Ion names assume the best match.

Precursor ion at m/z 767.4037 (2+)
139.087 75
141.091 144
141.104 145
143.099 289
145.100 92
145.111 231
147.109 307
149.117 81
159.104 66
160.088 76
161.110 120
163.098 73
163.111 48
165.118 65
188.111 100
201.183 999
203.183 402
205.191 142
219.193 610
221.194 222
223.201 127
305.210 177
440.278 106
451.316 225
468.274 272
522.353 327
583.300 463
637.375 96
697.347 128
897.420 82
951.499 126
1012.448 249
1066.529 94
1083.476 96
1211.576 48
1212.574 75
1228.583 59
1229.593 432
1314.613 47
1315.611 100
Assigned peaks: 451.316 -> y1, 522.353 -> y2, 637.375 -> y3, 951.499 -> y6, 1066.529 -> y7, 468.274 -> b1, 583.300 -> b2, 697.347 -> b3, 897.420 -> b5, 1012.448 -> b6, 1083.476 -> b7, 440.278 -> a1, 305.210 -> cleaved tag
Matches:
1. [iTRAQ8plex]-YDNAEDAK[iTRAQ8plex] 0.99
Mods: an iTRAQ 8-plex tag on the N-terminus and an iTRAQ 8-plex tag on K8 | Chemical formula: C52[13C]14H104N16[15N]2O23 | Error: -0.2 ppm | Matched intensity: 32% | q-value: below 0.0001

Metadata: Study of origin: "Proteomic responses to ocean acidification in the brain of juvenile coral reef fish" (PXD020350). The sample originates from Acanthochromis polyacanthus. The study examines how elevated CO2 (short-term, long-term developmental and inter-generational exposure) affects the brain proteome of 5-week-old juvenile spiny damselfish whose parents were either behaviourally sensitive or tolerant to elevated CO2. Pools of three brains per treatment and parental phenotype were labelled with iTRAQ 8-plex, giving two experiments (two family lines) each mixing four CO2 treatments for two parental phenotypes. Conditions of this sample: material: whole brain; time: juvenile, 5 weeks old; extract: protein, tryptic peptides, SCX fractionated; mixed channels: control and elevated CO2 (short-term, long-term, inter-generational) for sensitive and tolerant parental phenotypes. Proteins were cut into peptides with trypsin. Instrument | Q Exactive HF.